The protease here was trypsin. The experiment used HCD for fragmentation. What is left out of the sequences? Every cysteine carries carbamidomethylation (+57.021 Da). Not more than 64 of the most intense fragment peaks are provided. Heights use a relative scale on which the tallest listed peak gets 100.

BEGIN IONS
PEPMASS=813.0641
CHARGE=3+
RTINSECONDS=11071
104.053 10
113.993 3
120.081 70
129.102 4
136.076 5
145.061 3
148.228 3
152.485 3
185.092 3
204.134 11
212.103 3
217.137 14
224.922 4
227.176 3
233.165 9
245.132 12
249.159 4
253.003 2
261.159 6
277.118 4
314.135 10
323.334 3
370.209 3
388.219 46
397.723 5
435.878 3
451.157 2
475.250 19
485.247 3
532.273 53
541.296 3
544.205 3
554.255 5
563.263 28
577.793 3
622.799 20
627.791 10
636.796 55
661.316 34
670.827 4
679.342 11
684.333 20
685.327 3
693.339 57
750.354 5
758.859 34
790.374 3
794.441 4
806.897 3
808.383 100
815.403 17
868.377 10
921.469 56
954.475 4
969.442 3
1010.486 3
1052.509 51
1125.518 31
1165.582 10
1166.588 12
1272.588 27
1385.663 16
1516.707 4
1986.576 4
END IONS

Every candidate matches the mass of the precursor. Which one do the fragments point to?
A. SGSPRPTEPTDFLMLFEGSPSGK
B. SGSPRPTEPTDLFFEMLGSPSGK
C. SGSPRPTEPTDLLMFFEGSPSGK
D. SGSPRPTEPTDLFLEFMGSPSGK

The answer is A. Matching b and y ions: 20 for A, 12 for B, 12 for C and 12 for D.

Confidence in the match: 99%
Fragment ions: y2 at 204.134, y4 at 388.219, y5 at 475.250, y6 at 532.273, y7 at 661.316, y8 at 808.383, y9 at 921.469, y10 at 1052.509, b2 at 145.061, b5 at 485.247, b10 at 1010.486, b11 at 1125.518, b11 2+ at 563.263, b12 at 1272.588, b12 2+ at 636.796, b13 at 1385.663, b13 2+ at 693.339, b14 at 1516.707, b14 2+ at 758.859, b15 2+ at 815.403, y1-H2O at 129.102, y4-H2O at 370.209, y8-H2O at 790.374, b11-H2O 2+ at 554.255, b12-H2O 2+ at 627.791, b13-H2O 2+ at 684.333, internal-SP at 185.092, internal-LM-CO at 217.137, internal-FL-CO at 233.165, internal-LM at 245.132, internal-FL at 261.159, internal-FE at 277.118, internal-PTD at 314.135, imm M at 104.053, imm F at 120.081